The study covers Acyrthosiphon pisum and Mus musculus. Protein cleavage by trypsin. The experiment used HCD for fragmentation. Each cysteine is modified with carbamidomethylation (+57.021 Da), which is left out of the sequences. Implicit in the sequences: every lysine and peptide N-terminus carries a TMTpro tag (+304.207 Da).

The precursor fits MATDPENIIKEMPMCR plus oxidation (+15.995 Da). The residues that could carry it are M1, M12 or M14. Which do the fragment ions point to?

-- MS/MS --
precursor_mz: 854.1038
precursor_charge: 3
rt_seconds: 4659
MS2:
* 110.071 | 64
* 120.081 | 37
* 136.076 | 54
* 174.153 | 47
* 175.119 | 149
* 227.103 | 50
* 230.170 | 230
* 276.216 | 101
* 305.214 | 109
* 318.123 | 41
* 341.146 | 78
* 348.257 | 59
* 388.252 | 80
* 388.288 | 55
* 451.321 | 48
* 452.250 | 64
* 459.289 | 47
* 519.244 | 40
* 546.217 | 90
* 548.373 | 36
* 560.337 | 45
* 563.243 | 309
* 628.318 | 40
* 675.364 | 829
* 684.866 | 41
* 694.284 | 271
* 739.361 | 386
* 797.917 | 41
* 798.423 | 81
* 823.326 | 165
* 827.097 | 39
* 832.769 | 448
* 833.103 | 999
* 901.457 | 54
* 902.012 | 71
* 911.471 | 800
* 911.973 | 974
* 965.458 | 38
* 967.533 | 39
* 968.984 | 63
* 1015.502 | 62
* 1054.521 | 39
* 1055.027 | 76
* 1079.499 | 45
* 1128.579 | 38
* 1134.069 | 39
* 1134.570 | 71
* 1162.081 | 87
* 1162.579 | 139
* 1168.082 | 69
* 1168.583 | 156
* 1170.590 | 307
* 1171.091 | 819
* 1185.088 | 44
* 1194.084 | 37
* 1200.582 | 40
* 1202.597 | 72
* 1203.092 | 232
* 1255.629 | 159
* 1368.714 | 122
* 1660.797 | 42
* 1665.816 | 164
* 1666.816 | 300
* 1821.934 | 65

M1 accounts for y5 at 694.284, b4 at 739.361 and y12^2 at 911.471, which M12 cannot do. The site that agrees with y4 at 563.243, b4 at 739.361 and y12^2 at 911.471 is M1 and not M14. The site is M1: M[Oxidation]ATDPENIIKEMPMCR.

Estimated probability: 99%
Peak labels:
| m/z | ion |
|---|---|
| 175.119 | y1 |
| 563.243 | y4 |
| 694.284 | y5 |
| 823.326 | y6 |
| 1255.629 | y7 |
| 628.318 | y7^2 |
| 1368.714 | y8 |
| 684.866 | y8^2 |
| 798.423 | y10^2 |
| 1821.934 | y12 |
| 911.471 | y12^2 |
| 968.984 | y13^2 |
| 1055.027 | y15^2 |
| 452.250 | b1 |
| 739.361 | b4 |
| 965.458 | b6 |
| 1079.499 | b7 |
| 318.123 | y2-NH3 |
| 546.217 | y4-NH3 |
| 459.289 | b2-CH4SO |
| 560.337 | b3-CH4SO |
| 675.364 | b4-CH4SO |
| 901.457 | b6-CH4SO |
| 1015.502 | b7-CH4SO |
| 1128.579 | b8-CH4SO |
| 1185.088 | b15-NH3^2 |
| 832.769 | precursor-CH4SO^3 |
| 341.146 | internal-PEN |
| 305.214 | whole tag |
| 833.103 | precursor-CH4SO^3 isotope |
| 911.973 | y12^2 isotope |